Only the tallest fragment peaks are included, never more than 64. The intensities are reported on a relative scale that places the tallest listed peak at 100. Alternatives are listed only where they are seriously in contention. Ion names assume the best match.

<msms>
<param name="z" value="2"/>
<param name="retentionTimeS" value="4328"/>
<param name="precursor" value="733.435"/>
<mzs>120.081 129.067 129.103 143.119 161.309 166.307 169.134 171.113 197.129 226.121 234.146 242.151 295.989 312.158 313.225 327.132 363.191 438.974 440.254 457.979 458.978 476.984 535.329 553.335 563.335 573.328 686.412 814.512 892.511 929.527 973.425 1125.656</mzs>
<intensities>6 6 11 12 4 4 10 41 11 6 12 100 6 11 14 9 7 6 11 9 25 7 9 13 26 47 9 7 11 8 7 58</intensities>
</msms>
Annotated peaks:
234.146	y2
363.191	y3
573.328	y5
686.412	y6
814.512	y7
929.527	y8
1125.656	y10
563.335	y10^2
171.113	b2
242.151	b3
129.103	y1-H2O
143.119	a2
169.134	int(VP-CO)
197.129	int(VP)
312.158	int(PVD)
440.254	int(PVDK)
553.335	int(PVDKL)
Proposed sequence: VAAVPVDKLPLESK
Confidence in the match: almost certain, 99%
Close rivals: none
Monoisotopic mass: 1464.8552 Da; Share of listed intensity explained: 75%; Bond coverage: 9 of 13; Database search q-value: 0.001; Precursor neutral mass: 1464.855 Da; Termini: one end was not made by the enzyme

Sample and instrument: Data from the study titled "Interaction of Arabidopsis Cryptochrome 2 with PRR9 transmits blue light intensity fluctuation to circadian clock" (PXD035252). Species of origin: Arabidopsis thaliana. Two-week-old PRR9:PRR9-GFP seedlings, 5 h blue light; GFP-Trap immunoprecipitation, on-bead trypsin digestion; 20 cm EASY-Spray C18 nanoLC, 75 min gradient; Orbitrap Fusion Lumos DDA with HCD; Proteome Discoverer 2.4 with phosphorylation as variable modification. Conditions of this sample: genotype: PRR9:PRR9-GFP transgenic; material: seedlings; treatment: blue light 40 µmol m-2 s-1; time: 5 h blue light from ZT0 (ZT5); medium: MS medium with 3% sucrose; extract: GFP-Trap immunoprecipitation of PRR9-GFP, on-bead trypsin digest. Cleavage enzyme: trypsin. The mass spectrometer used was Orbitrap Fusion Lumos, with HCD as the fragmentation method.